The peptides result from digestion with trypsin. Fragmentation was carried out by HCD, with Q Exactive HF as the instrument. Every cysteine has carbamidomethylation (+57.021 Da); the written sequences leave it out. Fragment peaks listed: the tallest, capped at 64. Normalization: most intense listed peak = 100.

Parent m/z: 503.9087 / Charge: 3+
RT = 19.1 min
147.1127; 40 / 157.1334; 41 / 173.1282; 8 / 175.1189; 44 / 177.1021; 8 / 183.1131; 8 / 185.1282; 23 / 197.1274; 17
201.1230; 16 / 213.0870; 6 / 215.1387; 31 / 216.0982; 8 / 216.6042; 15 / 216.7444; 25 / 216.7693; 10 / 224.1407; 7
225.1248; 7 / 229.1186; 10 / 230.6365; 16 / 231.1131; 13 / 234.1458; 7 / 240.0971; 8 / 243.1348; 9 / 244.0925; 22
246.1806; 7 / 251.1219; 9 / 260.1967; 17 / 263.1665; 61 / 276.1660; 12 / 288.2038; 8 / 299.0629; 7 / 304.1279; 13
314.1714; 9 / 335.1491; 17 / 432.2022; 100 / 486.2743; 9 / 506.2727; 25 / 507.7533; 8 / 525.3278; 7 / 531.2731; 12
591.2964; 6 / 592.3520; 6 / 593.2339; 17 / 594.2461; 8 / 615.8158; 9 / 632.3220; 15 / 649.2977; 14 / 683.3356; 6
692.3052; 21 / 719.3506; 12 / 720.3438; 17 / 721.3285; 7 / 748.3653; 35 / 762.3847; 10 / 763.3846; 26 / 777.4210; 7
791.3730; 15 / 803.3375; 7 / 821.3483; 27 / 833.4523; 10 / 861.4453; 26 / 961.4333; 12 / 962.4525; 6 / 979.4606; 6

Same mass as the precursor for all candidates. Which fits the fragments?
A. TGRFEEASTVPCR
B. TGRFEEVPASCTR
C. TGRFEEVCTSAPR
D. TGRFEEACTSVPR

Selected: A, TGRFEEASTVPCR. Matched b and y ions per candidate: 11 for A, 4 for B, 3 for C and 5 for D.

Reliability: 0.99
Assignments:
175.1189 y1
216.6042 y3^2
335.1491 y2
432.2022 y3
531.2731 y4
591.2964 b5
632.3220 y5
719.3506 y6
720.3438 b6
791.3730 b7
961.4333 b9-H2O
979.4606 b9
Further peaks fit a co-eluting peptide: ALEVEECR [z=2] - b2 185.1282, b3 314.1714, y4 593.2339, y5 692.3052, y6 821.3483